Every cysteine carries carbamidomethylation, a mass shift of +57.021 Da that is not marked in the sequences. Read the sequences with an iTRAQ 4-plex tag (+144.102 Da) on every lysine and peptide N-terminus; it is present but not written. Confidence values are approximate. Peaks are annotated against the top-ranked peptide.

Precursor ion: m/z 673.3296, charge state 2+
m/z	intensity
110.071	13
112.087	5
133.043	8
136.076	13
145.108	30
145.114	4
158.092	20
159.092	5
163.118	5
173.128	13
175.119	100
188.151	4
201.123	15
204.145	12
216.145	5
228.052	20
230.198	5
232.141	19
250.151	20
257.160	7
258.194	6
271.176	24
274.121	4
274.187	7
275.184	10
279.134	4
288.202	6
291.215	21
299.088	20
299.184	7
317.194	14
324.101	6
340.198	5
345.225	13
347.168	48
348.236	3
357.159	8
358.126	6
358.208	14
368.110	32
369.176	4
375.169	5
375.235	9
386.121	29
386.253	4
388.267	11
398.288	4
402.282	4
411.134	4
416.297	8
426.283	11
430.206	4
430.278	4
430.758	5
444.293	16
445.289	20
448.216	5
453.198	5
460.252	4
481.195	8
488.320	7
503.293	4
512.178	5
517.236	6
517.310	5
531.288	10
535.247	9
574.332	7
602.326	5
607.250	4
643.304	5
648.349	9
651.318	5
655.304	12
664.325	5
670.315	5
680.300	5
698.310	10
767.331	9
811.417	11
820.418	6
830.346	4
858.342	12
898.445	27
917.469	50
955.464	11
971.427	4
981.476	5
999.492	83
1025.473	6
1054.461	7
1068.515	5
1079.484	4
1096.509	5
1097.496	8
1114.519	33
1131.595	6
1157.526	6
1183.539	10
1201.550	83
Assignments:
112.087 → immonium R-NH3
133.043 → immonium C(cam)
136.076 → immonium Y
145.108 → tag ion
158.092 → y1-NH3
175.119 → y1
204.145 → a1
232.141 → b1
257.160 → y2-NH3
274.187 → y2
347.168 → b2
357.159 → internal CLT-H2O
358.208 → y3-NH3
375.169 → internal CLT
375.235 → y3
411.134 → internal SYC
430.206 → b3-H2O
448.216 → b3
488.320 → y4
512.178 → internal TSYC
517.236 → b4-H2O
535.247 → b4
648.349 → y5
664.325 → precursor-H2O²⁺
670.315 → a5
680.300 → b5-H2O
698.310 → b5
811.417 → y6
830.346 → a6
858.342 → b6
898.445 → y7
971.427 → b7
981.476 → y8-H2O
999.492 → y8
1054.461 → b8-H2O
1096.509 → y9-H2O
1097.496 → y9-NH3
1114.519 → y9
Suggested sequence: SN(deam)TSYCLTVR
Est. probability: 99%
Next best: none close
Modifications: deamidation on N2
Monoisotopic mass: 1344.6466 Da
Precursor error: -1.4 ppm
Share of listed intensity explained: 46%
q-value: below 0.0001
Order not fixed by the main ion series: none

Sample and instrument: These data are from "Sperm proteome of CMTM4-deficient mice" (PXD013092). This one is from Mus musculus. Conditions of this sample: material: sperm; itraq mix: Cmtm4 knockout and wild type. For digestion, trypsin was used. Acquired on Q Exactive.